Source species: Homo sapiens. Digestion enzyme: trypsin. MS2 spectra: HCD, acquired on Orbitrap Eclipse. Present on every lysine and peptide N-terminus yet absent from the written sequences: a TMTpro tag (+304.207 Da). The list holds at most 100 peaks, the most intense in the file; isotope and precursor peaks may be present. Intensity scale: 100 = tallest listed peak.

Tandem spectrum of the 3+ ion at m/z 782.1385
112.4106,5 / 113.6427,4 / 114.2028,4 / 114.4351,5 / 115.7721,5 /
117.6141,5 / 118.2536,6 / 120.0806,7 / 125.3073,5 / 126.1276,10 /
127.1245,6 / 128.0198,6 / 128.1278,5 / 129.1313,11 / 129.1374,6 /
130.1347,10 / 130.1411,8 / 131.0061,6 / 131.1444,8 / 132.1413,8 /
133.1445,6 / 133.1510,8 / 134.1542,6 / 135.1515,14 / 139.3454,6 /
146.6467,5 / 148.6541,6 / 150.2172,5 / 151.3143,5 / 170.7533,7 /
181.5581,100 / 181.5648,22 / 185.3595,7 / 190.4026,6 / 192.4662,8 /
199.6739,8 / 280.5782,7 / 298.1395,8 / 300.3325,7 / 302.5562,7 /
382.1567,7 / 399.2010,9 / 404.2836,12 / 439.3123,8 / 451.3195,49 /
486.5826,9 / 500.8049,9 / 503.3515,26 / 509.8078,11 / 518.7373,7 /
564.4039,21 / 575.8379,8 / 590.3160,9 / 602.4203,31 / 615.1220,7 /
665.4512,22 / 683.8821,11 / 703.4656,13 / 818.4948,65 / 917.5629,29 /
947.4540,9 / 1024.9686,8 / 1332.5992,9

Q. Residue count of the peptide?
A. The peptide is 16 residues long.

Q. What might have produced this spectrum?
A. {"VVVTDVTSNFLTVTIK": "almost certain"}

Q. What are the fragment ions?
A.
F immonium 120.0806
reporter 126.1276
reporter 127.1245
reporter 128.1278
reporter 129.1313
reporter 129.1374
reporter 130.1347
reporter 130.1411
reporter 131.1444
reporter 132.1413
reporter 133.1445
reporter 133.1510
reporter 134.1542
reporter 135.1515
b1 404.2836
y1 451.3195
b2 503.3515
y2 564.4039
b3 602.4203
y3 665.4512
b4 703.4656
b5 818.4948
b6 917.5629

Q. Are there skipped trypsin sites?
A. Missed sites: 0.